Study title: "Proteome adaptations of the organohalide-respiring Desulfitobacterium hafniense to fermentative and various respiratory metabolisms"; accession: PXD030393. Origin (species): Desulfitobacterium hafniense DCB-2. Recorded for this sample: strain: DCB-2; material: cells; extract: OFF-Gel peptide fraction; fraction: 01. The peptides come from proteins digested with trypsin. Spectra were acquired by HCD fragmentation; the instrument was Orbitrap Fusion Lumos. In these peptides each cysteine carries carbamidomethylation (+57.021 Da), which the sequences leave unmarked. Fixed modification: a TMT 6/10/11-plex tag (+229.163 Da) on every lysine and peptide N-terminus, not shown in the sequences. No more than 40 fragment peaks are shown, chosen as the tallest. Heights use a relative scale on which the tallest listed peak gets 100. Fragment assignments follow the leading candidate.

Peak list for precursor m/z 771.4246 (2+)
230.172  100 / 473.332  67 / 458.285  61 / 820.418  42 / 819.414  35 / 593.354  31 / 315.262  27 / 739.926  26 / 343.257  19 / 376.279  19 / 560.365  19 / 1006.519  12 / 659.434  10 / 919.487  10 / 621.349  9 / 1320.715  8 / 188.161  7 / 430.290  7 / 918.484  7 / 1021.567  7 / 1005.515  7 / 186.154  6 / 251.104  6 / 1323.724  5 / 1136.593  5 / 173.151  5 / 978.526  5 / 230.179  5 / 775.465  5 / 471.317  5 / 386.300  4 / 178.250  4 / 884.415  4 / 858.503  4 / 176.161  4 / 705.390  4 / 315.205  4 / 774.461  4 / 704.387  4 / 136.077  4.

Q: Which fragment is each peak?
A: 230.172 (cleaved tag) | 473.332 (y2) | 458.285 (b2) | 819.414 (b5-CH4SO) | 593.354 (a3) | 315.262 (a1) | 343.257 (b1) | 376.279 (y1) | 560.365 (y3) | 659.434 (y4) | 621.349 (b3) | 430.290 (a2) | 918.484 (b6-CH4SO) | 1005.515 (b7-CH4SO) | 774.461 (y5) | 704.387 (b4-CH4SO) | 136.077 (immonium Y)

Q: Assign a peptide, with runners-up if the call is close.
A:
  IDYM[Oxidation]DVSPK (very strong, 99%)

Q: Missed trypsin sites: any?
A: Zero missed sites.

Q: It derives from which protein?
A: DNA-directed RNA polymerase subunit beta (rpoB, B8G1V8), residues 518 to 526.